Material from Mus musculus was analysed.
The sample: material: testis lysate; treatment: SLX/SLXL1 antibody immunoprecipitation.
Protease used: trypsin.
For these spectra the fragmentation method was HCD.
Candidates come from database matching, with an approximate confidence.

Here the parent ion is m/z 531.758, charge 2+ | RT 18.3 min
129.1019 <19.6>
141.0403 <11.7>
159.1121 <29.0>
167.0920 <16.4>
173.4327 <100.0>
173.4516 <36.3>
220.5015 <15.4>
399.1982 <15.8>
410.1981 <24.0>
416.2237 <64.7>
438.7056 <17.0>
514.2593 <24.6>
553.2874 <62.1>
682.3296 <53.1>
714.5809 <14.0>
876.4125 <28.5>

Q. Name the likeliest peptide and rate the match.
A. SVGHEHPGSR (near certain)

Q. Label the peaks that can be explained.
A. a2 = 159.1121, y4-NH3 = 399.1982, y7^2 = 410.1981, y4 = 416.2237, y8^2 = 438.7056, y5 = 553.2874, y6 = 682.3296, y8 = 876.4125

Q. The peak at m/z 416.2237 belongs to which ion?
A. That's y4 at m/z 416.2237, in other words the last 4 residues (PGSR), charge 1+.

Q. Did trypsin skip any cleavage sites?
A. No, none.

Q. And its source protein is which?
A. Myeloid leukemia factor 1 (Mlf1, Q9QWV4), residues 219 to 228.